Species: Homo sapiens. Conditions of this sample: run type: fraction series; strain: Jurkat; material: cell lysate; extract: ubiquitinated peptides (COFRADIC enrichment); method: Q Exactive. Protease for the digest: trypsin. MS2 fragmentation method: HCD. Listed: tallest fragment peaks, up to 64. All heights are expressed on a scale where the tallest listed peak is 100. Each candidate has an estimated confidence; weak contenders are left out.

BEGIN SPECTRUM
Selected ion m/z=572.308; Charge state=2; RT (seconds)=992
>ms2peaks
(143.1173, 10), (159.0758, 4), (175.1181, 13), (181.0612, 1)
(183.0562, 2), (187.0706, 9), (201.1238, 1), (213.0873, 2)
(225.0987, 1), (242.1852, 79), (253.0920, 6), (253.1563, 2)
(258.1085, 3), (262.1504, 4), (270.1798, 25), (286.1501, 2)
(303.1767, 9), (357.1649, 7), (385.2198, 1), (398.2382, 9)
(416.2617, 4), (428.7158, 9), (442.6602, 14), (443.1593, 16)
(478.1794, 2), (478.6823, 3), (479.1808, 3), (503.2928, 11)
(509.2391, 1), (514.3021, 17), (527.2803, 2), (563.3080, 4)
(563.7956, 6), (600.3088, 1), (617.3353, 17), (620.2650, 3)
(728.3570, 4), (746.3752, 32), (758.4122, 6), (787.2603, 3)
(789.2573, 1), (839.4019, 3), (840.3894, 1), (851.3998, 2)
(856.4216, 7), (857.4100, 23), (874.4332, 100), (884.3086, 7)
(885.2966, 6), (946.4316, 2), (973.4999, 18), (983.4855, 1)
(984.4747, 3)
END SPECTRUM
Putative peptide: [+42.0106]-KVQENSIQR
Assignment confidence: 0.99
PTMs: acetylation on the N-terminus; Formula: C47H82N16O17; Explained intensity: 74%; Cleavages seen: 8 of 8; Order taken from the database: none
Annotation: 874.43 [y7] | 242.19 [a2] | 746.38 [y6] | 270.18 [b2] | 857.41 [y7-17] | 973.50 [y8] | 617.34 [y5] | 175.12 [y1] | 503.29 [y4] | 143.12 [a1] | 398.24 [b3] | 303.18 [y2] | 428.72 [y7-18(2+)] | 856.42 [y7-18] | 563.80 [prec-17(2+)] | 728.36 [b6] | 416.26 [y3] | 258.11 [int(QE)] | 527.28 [b4] | 286.15 [y2-17] | 253.16 [b2-17] | 600.31 [y5-17] | 201.12 [int(SI)]